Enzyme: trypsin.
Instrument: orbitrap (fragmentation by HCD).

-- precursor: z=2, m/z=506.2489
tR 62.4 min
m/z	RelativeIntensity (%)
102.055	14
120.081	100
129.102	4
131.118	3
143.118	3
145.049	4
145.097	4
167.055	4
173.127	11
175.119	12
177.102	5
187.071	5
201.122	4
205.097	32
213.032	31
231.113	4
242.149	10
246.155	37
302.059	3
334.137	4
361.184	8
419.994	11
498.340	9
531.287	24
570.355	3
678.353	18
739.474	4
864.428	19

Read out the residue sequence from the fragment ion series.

Precursor m/z 506.2489, charge 2+, neutral mass 1010.483 Da.

Take water plus a proton (19.018) as the start and read the y series from the C-terminus:
y1 175.119: +156.101 = R
y2 246.155: +71.036 = A
y3 361.184: +115.029 = D
y5 531.287: +170.103 = a gap that could be A + V, or G + L/I
y6 678.353: +147.066 = F
y? 864.428: +186.075 = a gap that could be W, or A + D, or E + G
Intact peptide (MH+) less the final y ion: 147.06 = F

b ions read from the N-terminal end; the starting point is a proton (1.007):
b2 205.097: +204.090 = a gap that could be F + G
b3 334.137: +129.040 = E

b 205.097 plus y 864.428 differs from the neutral mass plus two protons by 57.03 = G

These steps get as far as FGEF<gap 170.103>DAR, leaving the gaps open.

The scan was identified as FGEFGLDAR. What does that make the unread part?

170.103: GL, 170.106 by calculation
Total: 1010.482 Da calculated, 1010.483 Da from the precursor.

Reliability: 99%
What each peak is: 175.12 -> y1 | 246.16 -> y2 | 361.18 -> y3 | 531.29 -> y5 | 678.35 -> y6 | 864.43 -> y8 | 205.10 -> b2 | 334.14 -> b3 | 177.10 -> a2 | 187.07 -> GE internal | 102.06 -> Imm-E | 120.08 -> Imm-F